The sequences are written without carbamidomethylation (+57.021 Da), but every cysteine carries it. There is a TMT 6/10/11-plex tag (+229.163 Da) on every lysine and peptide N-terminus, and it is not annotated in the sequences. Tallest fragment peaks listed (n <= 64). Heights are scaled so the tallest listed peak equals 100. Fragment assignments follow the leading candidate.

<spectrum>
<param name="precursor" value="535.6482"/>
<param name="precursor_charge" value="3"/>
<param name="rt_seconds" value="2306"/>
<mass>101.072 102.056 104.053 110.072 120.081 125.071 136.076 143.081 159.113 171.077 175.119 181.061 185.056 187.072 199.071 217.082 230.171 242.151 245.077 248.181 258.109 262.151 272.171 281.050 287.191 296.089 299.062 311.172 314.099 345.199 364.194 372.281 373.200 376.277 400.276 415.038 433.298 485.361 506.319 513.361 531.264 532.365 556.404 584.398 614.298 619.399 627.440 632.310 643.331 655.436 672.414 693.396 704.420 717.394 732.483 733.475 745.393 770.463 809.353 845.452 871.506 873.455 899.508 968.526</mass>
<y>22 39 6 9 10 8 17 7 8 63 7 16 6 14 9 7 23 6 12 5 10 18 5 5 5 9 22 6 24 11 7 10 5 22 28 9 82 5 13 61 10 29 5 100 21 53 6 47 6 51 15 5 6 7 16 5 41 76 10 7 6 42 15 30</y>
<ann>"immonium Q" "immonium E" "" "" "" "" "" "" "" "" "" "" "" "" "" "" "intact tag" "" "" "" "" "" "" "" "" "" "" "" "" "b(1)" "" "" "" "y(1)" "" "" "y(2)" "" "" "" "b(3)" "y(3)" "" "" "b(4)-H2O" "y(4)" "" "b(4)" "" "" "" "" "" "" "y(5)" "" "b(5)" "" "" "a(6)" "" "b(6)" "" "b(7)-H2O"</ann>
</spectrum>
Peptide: N[Deamidated]GETLQISVGK, firm, 99%
Modified residues: deamidation on N1
Elemental formula: C64[13C]8H123N15[15N]2O23
Precursor error: +2.5 ppm
Bond coverage: 9 of 10
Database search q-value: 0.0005
Protein's organism: Rattus norvegicus
Measured neutral mass: 1603.923 Da
Residues the ladder does not order: G2-E3

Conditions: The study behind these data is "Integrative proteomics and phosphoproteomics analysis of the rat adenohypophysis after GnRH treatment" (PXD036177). The sample under study is from Rattus norvegicus. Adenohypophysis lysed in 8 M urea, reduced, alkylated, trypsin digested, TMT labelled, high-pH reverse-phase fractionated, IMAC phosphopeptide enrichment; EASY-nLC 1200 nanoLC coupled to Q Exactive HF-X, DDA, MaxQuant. Recorded for this sample: material: adenohypophysis; multiplexed conditions: negative control and GnRH (gonadorelin) treated. The peptides result from digestion with trypsin. Fragmented by HCD.